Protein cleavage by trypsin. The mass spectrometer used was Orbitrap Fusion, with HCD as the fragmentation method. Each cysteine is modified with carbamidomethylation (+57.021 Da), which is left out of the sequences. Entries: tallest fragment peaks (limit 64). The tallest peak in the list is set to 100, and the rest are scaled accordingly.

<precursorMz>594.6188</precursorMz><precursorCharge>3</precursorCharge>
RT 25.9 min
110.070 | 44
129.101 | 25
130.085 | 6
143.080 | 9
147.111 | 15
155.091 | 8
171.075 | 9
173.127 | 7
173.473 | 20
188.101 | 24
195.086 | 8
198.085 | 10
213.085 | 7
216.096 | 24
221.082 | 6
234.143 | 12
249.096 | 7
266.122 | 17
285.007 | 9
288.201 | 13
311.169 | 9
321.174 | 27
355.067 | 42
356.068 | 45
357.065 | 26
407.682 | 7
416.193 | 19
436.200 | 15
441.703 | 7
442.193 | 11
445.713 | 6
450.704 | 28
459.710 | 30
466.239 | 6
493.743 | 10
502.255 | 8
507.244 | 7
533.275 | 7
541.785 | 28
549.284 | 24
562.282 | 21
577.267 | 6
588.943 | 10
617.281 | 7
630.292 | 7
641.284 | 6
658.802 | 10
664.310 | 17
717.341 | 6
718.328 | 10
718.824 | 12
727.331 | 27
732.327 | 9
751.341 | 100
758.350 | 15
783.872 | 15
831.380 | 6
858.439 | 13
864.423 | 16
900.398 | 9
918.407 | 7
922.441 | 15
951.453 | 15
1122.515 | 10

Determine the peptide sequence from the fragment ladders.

Since the precursor at m/z 594.6188 has charge 3+, its neutral mass is 1780.835 Da.

y series, read from the C-terminus, starting from water plus a proton (19.018):
y1 147.111: +128.093 = K
y2 234.143: +87.032 = S
y3 321.174: +87.031 = S
y4 436.200: +115.026 = D
y5 549.284: +113.084 = L/I
y6 664.310: +115.026 = D
y7 751.341: +87.031 = S
y8 864.423: +113.082 = L/I
y9 951.453: +87.030 = S
y11 1122.515: +171.062 = a gap that fits G + N (order open)
MH+ minus the last y ion: 659.33 = an unassigned stretch

In the b series, reading runs from the N-terminus and begins at a proton (1.007):
b2 216.096: +215.089 = a gap that fits N + T, or Q + S (order open)
b4 466.239: +250.143 = a gap that fits H + L/I (order open)
b(n) 717.341: +251.102 = a gap that fits H + N (order open)
b(n) 831.380: +114.039 = N
b(n) 918.407: +87.027 = S

Given the precursor mass, the b ion at 466.239 and the y ion at 1122.515 break bonds that are 194.10 apart: a gap that fits G + H, or P + P (order open)
Given the precursor mass, the b ion at 717.341 and the y ion at 1122.515 break bonds that are 57.01 apart: G

That gives [215.089 Da][250.143 Da][194.10 Da]GNSLSDLDSSK; these steps do not settle the rest. L is written for L/I.

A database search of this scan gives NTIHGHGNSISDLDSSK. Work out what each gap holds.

- NT: calculated 215.091, observed 215.089
- IH: calculated 250.143, observed 250.143
- GH: calculated 194.080, observed 194.10
Peptide mass: 1780.834 Da (calculated).

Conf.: 0.99
Explained peaks: 110.070 imm H, 129.101 y1-H2O, 130.085 y1-NH3, 147.111 y1, 188.101 a2, 195.086 int(HG), 198.085 b2-H2O, 216.096 b2, 234.143 y2, 311.169 b3-H2O, 321.174 y3, 407.682 b8-NH3^2, 416.193 b8^2, 436.200 y4, 450.704 b9-H2O^2, 459.710 b9^2, 466.239 b4, 507.244 b10-H2O^2, 549.284 y5, 588.943 precursor-NH3^3, 617.281 b12^2, 630.292 y12^2, 658.802 y13^2, 664.310 y6, 717.341 b7, 718.328 y14-H2O^2, 718.824 y14-NH3^2, 727.331 y14^2, 751.341 y7, 783.872 y15^2, 831.380 b8, 864.423 y8, 900.398 b9-H2O, 918.407 b9, 951.453 y9, 1122.515 y11